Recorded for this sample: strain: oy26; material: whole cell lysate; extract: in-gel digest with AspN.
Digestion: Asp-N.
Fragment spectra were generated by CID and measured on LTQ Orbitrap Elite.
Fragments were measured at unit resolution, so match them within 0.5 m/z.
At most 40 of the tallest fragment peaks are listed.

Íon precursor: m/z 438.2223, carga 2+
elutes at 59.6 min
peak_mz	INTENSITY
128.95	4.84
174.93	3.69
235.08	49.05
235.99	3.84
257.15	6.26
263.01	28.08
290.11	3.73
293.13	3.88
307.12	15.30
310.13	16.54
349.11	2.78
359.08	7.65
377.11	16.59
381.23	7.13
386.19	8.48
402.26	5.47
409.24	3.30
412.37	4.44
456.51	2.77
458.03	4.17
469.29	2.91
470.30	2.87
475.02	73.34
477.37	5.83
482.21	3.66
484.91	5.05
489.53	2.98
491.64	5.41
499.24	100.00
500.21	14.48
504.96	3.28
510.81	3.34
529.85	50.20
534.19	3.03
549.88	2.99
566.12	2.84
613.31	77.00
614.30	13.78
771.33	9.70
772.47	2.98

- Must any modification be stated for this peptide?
  Negative.

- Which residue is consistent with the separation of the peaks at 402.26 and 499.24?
  Spacing 96.98 -> proline (P), residue mass 97.05.

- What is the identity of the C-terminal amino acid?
  That is arginine (R).

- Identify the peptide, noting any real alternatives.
  DFNPNLR
Confidence: fairly confident
Close rivals: -

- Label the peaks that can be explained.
  235.08: a2, 263.01: b2, 307.12: y5++, 349.11: a3, 359.08: b3-H2O, 377.11: b3, 402.26: y3, 482.21: y4-NH3, 499.24: y4, 500.21: y4 13C, 613.31: y5, 614.30: y5 13C

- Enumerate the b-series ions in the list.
  b2 and b3.

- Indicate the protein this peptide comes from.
  Probable acid phosphatase SPBC4.06 (SPBC4.06, Q9USS6), residues 259 to 265.

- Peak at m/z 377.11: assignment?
  At m/z 377.11: b3, corresponding to the first 3 residues (DFN), charge 1+.

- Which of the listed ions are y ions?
  y3, y4 and y5.